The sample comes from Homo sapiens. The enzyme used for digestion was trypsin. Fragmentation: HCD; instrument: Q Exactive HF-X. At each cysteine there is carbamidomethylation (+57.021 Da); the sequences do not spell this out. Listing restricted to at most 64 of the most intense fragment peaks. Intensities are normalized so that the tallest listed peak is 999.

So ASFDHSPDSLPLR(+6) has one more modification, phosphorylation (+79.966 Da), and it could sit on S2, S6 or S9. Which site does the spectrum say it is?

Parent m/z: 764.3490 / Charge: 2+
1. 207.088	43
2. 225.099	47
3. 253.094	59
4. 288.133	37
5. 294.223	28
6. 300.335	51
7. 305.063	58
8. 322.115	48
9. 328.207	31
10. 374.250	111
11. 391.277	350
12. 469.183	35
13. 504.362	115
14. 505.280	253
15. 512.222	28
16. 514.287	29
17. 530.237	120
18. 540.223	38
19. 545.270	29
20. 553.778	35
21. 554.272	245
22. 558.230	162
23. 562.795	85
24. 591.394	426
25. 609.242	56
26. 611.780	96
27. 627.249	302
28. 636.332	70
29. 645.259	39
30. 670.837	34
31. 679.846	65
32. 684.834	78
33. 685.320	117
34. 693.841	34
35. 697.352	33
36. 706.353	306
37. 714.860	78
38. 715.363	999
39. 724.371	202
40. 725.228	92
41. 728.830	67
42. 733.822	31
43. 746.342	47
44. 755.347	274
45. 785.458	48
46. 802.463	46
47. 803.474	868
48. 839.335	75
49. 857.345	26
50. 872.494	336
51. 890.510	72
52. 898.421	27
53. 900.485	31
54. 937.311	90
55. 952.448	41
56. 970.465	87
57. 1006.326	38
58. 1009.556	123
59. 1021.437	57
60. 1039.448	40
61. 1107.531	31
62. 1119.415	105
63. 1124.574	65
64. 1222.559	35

The signal assigned to y5 at 591.394, b6 at 725.228 and y7 at 803.474 is compatible with S6 and not with S9. Fits S6, not S2: y9 2+ at 554.272, b5 at 558.230 and y11 2+ at 685.320. The modification is on S6: ASFDHS(ph)PDSLPLR(+6).

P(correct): 99%
Matched peaks: 715.363 precursor-H3PO4 2+; 803.474 y7; 591.394 y5; 391.277 y3; 872.494 y8-H3PO4; 627.249 b6-H3PO4; 755.347 precursor-H2O 2+; 505.280 y9-H3PO4 2+; 554.272 y9 2+; 558.230 b5; 1009.556 y9-H3PO4; 530.237 a5; 685.320 y11 2+; 504.362 y4; 374.250 y3-NH3; 1119.415 b10-H2O; 611.780 y10 2+; 725.228 b6; 937.311 b8; 970.465 y8; 562.795 y10-H3PO4 2+; 839.335 b8-H3PO4; 636.332 y11-H3PO4 2+; 728.830 y12 2+; 1124.574 y10-H3PO4; 679.846 y12-H3PO4 2+; 253.094 DH internal; 305.063 HS(ph) internal; 785.458 y7-H2O; 225.099 DH-CO internal; 1039.448 b10-H3PO4; 1006.326 b9-H2O; 540.223 b5-H2O; 288.133 b3-H2O; 1222.559 y10; 1107.531 y9; 545.270 y9-H2O 2+; 294.223 y2